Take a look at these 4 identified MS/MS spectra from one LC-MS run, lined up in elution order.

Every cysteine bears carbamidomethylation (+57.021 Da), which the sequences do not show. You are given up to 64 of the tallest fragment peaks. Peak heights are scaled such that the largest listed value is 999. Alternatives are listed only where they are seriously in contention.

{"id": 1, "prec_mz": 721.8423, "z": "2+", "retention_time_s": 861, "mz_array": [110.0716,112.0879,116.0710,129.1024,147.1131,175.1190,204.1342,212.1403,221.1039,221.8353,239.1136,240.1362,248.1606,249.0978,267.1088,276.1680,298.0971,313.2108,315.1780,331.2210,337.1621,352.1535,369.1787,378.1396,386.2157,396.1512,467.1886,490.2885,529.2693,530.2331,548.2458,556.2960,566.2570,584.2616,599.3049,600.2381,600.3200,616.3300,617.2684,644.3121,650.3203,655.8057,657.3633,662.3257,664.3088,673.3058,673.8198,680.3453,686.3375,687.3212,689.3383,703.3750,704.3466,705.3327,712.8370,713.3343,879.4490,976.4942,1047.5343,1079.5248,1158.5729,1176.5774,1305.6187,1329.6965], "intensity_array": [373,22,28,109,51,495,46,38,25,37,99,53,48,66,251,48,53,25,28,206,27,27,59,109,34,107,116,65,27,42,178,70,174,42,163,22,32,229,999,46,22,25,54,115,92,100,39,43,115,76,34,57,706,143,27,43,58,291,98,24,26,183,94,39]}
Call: HEEAPGHRPTTNP - 99%
PTMs: none | Taxon: Homo sapiens | Stretches of unproven order: G6-N12
Explained peaks: {"116.07": "y1", "879.45": "y8", "976.49": "y9", "1047.53": "y10", "1176.58": "y11", "1305.62": "y12", "267.11": "b2", "396.15": "b3", "467.19": "b4", "664.31": "b12++", "1158.57": "y11-H2O", "644.31": "y12-H2O++", "249.10": "b2-H2O", "378.14": "b3-H2O", "239.11": "a2", "712.84": "precursor-H2O++", "713.33": "precursor-NH3++", "110.07": "Imm-H", "112.09": "Imm-R-NH3"}

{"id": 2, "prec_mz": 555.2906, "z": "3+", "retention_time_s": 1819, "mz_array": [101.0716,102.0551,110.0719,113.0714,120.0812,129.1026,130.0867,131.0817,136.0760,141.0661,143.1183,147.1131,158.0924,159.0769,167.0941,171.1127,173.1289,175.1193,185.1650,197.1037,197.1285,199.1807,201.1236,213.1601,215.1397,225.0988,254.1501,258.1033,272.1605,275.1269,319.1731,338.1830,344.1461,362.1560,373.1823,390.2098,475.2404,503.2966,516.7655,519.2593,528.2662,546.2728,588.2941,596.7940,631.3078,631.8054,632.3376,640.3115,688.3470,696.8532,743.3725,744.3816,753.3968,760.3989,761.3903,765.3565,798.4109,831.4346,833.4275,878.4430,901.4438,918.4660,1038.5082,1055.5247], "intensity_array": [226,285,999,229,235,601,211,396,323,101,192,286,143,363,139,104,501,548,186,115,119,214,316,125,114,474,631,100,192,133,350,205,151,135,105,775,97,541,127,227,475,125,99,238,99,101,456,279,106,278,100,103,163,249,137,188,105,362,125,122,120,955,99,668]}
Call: ASLLSHHSAQELAGSR - 99%
PTMs: none | Taxon: Homo sapiens | Stretches of unproven order: A1-S2, G14-S15
Explained peaks: {"175.12": "y1", "319.17": "y3", "390.21": "y4", "503.30": "y5", "632.34": "y6", "760.40": "y7", "831.43": "y8", "918.47": "y9", "1055.52": "y10", "528.27": "y10++", "596.79": "y11++", "640.31": "y12++", "696.85": "y13++", "753.40": "y14++", "159.08": "b2", "272.16": "b3", "833.43": "b8", "516.77": "b10++", "158.09": "y1-NH3", "373.18": "y4-NH3", "743.37": "y7-NH3", "901.44": "y9-NH3", "1038.51": "y10-NH3", "519.26": "y10-H2O++", "631.31": "y12-H2O++", "688.35": "y13-NH3++", "141.07": "b2-H2O", "254.15": "b3-H2O", "131.08": "a2", "173.13": "int(SL-CO)", "197.10": "int(SH-CO)", "201.12": "int(SL)", "225.10": "int(SH)", "275.13": "int(HH)", "338.18": "int(LSH)", "344.15": "int(SHH-H2O)", "362.16": "int(SHH)", "475.24": "int(LSHH)", "101.07": "Imm-Q", "102.06": "Imm-E", "110.07": "Imm-H", "631.81": "y12-H2O++ isotope"}

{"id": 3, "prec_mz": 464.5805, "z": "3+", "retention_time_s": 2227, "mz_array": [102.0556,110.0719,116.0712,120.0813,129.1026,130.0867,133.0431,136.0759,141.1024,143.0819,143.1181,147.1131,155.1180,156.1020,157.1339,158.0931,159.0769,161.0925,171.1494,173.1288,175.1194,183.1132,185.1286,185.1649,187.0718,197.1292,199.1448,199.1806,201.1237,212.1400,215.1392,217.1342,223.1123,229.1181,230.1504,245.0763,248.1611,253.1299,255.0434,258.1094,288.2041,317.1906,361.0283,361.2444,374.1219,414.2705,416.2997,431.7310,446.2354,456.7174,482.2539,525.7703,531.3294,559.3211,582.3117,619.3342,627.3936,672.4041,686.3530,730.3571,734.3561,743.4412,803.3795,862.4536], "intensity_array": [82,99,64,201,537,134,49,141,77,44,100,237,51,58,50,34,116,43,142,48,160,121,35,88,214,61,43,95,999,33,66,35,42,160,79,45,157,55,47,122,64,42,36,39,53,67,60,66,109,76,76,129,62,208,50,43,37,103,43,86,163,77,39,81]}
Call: DLLSTKDEEITK - 99%
PTMs: none | Taxon: Homo sapiens | Stretches of unproven order: D1-L2
Explained peaks: {"147.11": "y1", "248.16": "y2", "361.24": "y3", "619.33": "y5", "734.36": "y6", "862.45": "y7", "431.73": "y7++", "482.25": "y8++", "525.77": "y9++", "582.31": "y10++", "229.12": "b2", "129.10": "y1-H2O", "130.09": "y1-NH3", "230.15": "y2-H2O", "116.07": "y2-NH3++", "201.12": "a2", "374.12": "int(DEE)", "102.06": "Imm-E"}

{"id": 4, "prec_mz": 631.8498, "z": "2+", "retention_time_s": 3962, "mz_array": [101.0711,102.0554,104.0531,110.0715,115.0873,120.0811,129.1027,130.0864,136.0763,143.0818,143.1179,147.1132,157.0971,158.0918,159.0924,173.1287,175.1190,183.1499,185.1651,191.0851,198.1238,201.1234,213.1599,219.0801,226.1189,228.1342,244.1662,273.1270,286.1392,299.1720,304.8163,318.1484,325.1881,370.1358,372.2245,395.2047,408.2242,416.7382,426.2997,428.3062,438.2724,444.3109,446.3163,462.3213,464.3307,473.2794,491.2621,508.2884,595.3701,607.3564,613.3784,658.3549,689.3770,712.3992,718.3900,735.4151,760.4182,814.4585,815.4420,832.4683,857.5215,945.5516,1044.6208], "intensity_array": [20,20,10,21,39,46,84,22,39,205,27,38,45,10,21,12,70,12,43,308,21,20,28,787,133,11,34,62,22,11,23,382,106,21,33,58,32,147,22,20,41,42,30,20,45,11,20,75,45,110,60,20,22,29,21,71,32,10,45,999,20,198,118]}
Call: SMVLPQVIGYR - 99%
PTMs: none | Taxon: Homo sapiens | Stretches of unproven order: S1-M2, G9-Y10
Explained peaks: {"175.12": "y1", "395.20": "y3", "508.29": "y4", "607.36": "y5", "735.42": "y6", "832.47": "y7", "416.74": "y7++", "945.55": "y8", "473.28": "y8++", "1044.62": "y9", "219.08": "b2", "318.15": "b3", "158.09": "y1-NH3", "491.26": "y4-NH3", "718.39": "y6-NH3", "815.44": "y7-NH3", "408.22": "y7-NH3++", "191.09": "a2", "185.17": "int(VL-CO)", "198.12": "int(PQ-CO)", "213.16": "int(VL)", "226.12": "int(PQ)", "228.13": "int(QV)", "325.19": "int(PQV)", "438.27": "int(VLPQ)", "658.35": "int(PQVIGY)", "101.07": "Imm-Q", "104.05": "Imm-M", "136.08": "Imm-Y"}

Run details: The origin of the sample is Homo sapiens. The sample: material: liver tissue; method: LC-MS/MS, Q Exactive HF. The technique used to fragment the peptides was HCD.